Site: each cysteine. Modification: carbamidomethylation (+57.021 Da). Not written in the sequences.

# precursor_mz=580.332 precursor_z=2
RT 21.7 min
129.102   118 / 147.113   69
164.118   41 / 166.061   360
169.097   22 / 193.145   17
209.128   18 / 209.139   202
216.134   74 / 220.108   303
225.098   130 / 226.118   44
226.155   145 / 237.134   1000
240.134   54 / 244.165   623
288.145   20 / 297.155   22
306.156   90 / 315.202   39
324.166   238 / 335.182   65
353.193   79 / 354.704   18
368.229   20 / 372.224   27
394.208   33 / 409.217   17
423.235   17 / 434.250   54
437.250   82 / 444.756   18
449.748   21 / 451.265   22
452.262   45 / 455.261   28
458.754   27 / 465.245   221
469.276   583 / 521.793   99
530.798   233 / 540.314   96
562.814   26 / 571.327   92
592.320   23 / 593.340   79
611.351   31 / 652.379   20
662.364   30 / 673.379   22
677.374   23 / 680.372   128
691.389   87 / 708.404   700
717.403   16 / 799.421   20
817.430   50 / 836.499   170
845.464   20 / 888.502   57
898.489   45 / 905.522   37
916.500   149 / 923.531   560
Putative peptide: VHSKPAAPGAPK
Probability: 99%
Modifications: none
Cleavages seen: 11 of 11
Order not shown by the fragments: none
Peak labels: 129.102: y1-H2O, 147.113: y1, 169.097: PA internal, 209.139: a2, 216.134: SK internal, 225.098: HS internal, 226.118: APG internal, 226.155: y2-H2O, 237.134: b2, 240.134: PAA internal, 244.165: y2, 297.155: AAPG internal, 306.156: b3-H2O, 315.202: y3, 324.166: b3, 335.182: HSK-H2O internal, 353.193: HSK internal, 354.704: y8^2, 368.229: KPAA internal, 372.224: y4, 394.208: PAAPG internal, 423.235: b9^2, 434.250: b4-H2O, 449.748: b10-H2O^2, 452.262: b4, 458.754: b10^2, 465.245: PAAPGA internal, 469.276: y5, 521.793: y11-H2O^2, 530.798: y11^2, 540.314: y6, 571.327: precursor-H2O^2, 611.351: y7, 673.379: b7-H2O, 691.389: b7, 708.404: y8, 836.499: y9, 845.464: b9, 888.502: a10, 898.489: b10-H2O, 905.522: y10-H2O, 916.500: b10, 923.531: y10

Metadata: The protein sample was treated with trypsin for digestion. Instrument = Orbitrap Fusion.